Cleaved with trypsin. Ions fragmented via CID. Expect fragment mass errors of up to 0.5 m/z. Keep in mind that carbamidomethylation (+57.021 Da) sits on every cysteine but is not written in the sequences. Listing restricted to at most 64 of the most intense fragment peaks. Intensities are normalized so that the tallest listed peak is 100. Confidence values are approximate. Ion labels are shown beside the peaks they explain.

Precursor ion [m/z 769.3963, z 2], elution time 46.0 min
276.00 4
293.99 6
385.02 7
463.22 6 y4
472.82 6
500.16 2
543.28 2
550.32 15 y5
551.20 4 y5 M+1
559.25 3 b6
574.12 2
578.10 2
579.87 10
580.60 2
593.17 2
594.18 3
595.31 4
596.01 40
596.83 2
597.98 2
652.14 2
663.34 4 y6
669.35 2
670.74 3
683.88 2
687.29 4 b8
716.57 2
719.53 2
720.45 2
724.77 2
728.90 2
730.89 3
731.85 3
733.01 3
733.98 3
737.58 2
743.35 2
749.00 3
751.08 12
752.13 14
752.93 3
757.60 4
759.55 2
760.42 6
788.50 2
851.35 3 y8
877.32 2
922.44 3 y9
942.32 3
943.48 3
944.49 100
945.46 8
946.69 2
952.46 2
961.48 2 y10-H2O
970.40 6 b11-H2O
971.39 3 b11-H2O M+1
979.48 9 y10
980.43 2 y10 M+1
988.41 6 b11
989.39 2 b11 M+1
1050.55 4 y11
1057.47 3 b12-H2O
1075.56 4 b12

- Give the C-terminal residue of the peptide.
  H = histidine.

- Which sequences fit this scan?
  * ISSEAAGASTISPLPH (0.99)